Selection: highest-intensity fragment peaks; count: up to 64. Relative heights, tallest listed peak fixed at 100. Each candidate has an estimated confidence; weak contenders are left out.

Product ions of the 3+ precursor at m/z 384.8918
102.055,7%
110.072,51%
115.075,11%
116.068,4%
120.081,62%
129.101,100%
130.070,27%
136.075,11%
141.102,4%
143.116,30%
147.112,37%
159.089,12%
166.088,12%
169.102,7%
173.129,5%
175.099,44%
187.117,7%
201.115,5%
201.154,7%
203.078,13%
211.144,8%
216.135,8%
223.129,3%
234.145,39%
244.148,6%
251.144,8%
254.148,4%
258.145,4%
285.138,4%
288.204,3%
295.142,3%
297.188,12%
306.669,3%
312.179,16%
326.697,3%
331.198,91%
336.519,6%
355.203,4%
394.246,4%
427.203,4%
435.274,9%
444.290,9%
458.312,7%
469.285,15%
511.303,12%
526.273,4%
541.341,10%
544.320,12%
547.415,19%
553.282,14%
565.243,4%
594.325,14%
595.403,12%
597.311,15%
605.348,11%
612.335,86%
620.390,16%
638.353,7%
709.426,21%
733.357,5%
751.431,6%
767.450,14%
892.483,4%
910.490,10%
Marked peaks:
147.112 → y1
216.135 → y2-H2O
234.145 → y2
306.669 → b6^2+
331.198 → y3
355.203 → b7^2+
394.246 → internal KPAP
444.290 → y4
541.341 → y5
594.325 → b6-H2O
612.335 → b6
709.426 → y7
Potential peptides:
1. DSLKPAPLPSK (prob. 99%)
PTMs: none
Formula: C52H89N13O16
Monoisotopic mass: 1151.6550 Da
Share of listed intensity explained: 32%
Backbone bonds with an ion: 6 of 10
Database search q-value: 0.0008
Measured neutral mass: 1151.654 Da

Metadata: Digestion enzyme: trypsin.